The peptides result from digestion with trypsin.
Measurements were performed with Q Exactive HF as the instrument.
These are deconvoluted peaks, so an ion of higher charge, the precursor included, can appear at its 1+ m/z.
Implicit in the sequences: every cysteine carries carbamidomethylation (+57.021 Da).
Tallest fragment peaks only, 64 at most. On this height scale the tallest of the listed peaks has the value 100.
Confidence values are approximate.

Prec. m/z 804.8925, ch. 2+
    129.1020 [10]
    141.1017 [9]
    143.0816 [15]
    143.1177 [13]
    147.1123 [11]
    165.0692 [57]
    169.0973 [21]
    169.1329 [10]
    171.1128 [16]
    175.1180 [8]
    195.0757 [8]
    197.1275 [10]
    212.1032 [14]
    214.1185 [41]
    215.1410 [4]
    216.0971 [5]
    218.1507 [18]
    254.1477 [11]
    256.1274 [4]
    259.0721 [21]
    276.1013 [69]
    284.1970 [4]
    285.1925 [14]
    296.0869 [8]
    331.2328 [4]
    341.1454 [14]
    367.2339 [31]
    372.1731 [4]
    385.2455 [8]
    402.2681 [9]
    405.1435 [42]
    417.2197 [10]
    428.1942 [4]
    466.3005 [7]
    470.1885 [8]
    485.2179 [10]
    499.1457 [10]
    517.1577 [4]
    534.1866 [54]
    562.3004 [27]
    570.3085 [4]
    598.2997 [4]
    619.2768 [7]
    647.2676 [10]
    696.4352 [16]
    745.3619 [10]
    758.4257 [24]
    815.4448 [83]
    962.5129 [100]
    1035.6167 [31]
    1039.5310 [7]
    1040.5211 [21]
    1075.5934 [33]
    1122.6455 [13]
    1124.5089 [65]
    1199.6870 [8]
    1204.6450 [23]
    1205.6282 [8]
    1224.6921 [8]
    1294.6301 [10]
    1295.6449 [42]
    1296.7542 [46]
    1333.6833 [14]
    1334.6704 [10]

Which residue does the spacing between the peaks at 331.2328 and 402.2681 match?
Observed 71.0353, residue mass 71.0371, matched to alanine (A).

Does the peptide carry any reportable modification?
Modified: yes (oxidation on M1).

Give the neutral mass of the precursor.
Result 1607.770 Da; calc: (m/z − 1.00728) × 2.

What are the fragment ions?
y1 +K at 147.1123, y2 +A at 218.1507, y3 +I at 331.2328, y4 +A at 402.2681, y5 +C at 562.3004, y7 +PV at 758.4257, y8 +G at 815.4448, y9 +F at 962.5129, y10 +I at 1075.5934, y11 +E at 1204.6450, y12 +E at 1333.6833, b2 +M[Oxidation]Q at 276.1013, b3 +E at 405.1435, b4 +E at 534.1866, b5 +I at 647.2676, y1-H2O at 129.1020, y4-NH3 at 385.2455, b2-CH4SO at 212.1032, b2-NH3 at 259.0721, b3-CH4SO at 341.1454, b4-CH4SO at 470.1885, b4-NH3 at 517.1577, a5 at 619.2768, internal PV-CO at 169.1329, internal PV at 197.1275, internal GPV at 254.1477, internal PVCA at 428.1942

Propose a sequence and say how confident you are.
M[Oxidation]QEEIFGPVCAIAK
Posterior probability: 99%
Other possibilities: none

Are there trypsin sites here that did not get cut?
Count: 0.

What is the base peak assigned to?
At m/z 962.5129: y9, corresponding to the last 9 residues (FGPVCAIAK), charge 1+.

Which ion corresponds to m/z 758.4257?
The signal at m/z 758.4257 corresponds to y7, namely the last 7 residues (PVCAIAK), charge 1+.